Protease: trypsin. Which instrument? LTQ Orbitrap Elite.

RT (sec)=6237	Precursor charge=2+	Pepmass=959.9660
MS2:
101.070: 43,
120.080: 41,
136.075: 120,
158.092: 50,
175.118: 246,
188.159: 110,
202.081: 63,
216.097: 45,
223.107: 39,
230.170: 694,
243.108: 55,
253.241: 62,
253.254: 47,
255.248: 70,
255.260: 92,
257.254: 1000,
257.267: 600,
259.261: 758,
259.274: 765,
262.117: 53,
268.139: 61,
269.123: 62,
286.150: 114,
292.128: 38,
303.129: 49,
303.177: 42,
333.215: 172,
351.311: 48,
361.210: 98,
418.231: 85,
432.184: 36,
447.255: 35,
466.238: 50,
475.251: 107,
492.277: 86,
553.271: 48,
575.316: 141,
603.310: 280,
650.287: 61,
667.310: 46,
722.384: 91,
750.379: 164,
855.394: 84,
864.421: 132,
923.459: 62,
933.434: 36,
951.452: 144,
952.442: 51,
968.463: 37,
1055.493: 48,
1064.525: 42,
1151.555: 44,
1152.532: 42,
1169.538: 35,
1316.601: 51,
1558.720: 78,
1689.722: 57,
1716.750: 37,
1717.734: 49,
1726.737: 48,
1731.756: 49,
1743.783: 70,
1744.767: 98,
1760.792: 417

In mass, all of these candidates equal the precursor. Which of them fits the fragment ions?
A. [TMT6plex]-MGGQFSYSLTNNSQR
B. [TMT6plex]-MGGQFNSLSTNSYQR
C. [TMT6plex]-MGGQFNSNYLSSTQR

B
Match counts for b and y ions: 10 for A, 17 for B and 14 for C.

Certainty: confident
Annotation:
Q immonium: 101.070
F immonium: 120.080
Y immonium: 136.075
y1-NH3: 158.092
y1: 175.118
intact tag: 230.170
int. GGQ: 243.108
y2-NH3: 286.150
int. STN: 303.129
y2: 303.177
a1: 333.215
b1: 361.210
b2: 418.231
a3: 447.255
y3: 466.238
b3: 475.251
y4: 553.271
a4: 575.316
b4: 603.310
y5-NH3: 650.287
y5: 667.310
a5: 722.384
b5: 750.379
y7: 855.394
b6: 864.421
a7: 923.459
b7-H2O: 933.434
b7: 951.452
b8: 1064.525
b9: 1151.555
y10-NH3: 1152.532
y10: 1169.538
y14: 1558.720